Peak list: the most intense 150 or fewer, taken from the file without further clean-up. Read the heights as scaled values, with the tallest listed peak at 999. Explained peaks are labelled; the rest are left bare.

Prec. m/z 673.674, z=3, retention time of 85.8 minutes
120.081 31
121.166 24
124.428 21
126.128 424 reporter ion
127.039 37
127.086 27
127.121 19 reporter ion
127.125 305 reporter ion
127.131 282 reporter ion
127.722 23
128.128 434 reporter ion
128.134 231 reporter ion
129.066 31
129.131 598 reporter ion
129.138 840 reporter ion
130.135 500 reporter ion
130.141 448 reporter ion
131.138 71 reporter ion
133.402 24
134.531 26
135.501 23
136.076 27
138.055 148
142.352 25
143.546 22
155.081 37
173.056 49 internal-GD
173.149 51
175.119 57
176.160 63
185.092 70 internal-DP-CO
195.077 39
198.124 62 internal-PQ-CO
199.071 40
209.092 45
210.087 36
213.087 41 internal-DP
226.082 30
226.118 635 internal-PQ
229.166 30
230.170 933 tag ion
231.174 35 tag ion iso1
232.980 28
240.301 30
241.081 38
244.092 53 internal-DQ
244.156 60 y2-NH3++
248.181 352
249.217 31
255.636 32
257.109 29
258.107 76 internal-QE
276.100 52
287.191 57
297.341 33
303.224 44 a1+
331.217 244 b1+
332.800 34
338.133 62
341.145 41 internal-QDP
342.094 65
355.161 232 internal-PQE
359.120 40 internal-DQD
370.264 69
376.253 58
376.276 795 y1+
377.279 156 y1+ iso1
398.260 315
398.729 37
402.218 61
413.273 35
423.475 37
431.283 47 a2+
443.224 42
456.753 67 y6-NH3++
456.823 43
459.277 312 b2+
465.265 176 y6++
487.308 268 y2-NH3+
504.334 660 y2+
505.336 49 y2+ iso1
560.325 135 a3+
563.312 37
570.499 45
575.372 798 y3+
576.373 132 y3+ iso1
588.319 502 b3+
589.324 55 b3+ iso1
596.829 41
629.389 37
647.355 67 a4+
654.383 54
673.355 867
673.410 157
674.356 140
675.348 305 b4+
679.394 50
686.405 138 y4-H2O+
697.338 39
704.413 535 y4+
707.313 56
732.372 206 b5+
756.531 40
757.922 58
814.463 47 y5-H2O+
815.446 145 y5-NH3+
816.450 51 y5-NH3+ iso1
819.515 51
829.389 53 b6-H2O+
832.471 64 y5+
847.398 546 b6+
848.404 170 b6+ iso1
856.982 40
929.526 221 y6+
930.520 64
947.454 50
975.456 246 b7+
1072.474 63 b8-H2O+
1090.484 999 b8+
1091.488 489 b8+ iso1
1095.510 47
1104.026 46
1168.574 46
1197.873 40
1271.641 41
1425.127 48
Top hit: (tmt)-TQESGDQDPQEAQK(tmt)
Certainty: 99%
Theoretical neutral mass: 2017.9958 Da | Intensity explained: 77% | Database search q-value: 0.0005

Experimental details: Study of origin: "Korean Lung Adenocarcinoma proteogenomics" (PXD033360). The specimen is from Homo sapiens. Conditions of this sample: material: lung tissue; clinical group: never-smoker lung adenocarcinoma without EGFR or ALK alteration; extract: tryptic peptides, high-pH reversed-phase fraction, global proteome; fraction: 1. The sample was digested using trypsin. MS/MS on Q Exactive, fragmentation by HCD.